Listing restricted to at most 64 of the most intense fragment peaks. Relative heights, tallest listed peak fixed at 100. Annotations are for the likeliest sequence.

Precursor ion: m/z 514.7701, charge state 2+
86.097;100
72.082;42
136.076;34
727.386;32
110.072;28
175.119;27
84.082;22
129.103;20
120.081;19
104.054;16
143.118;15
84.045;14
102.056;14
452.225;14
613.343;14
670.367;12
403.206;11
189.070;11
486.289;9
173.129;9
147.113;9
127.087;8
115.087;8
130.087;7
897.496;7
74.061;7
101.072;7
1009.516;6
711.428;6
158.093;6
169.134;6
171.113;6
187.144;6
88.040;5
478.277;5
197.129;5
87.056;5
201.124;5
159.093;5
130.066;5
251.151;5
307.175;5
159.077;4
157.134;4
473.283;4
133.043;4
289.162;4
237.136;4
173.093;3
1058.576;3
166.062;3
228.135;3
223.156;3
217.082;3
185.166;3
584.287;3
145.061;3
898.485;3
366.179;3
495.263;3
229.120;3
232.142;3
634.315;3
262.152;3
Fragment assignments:
ion	m/z
y1 +R	175.119
y2 +G	232.142
y4 +GN	403.206
y6 +PI	613.343
y6²⁺	307.175
y7 +G	670.367
y8 +G	727.386
y10 +GL	897.496
b2 +MG	189.070
y1-NH3	158.093
GLG internal	228.135
immonium L/I	86.097
immonium N	87.056
immonium M	104.054
Interpretation: MGLGGPIGNGR [99%]
Modifications: none | Formula: C42H73N15O13S | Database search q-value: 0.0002 | Observed mass: 1027.526 Da | Stretches of unproven order: P6-I7, G8-N9

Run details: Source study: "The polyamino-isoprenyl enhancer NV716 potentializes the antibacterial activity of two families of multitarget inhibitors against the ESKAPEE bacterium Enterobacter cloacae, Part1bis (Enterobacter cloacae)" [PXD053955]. Organism(s): Enterobacter cloacae. Sample details: strain: ATCC 23355; material: cell lysate; extract: streptavidin enrichment of click-labelled proteins. Digestion protease: trypsin. Recorded on Q Exactive Plus. The software merged each recognised isotope cluster into one peak at charge 1.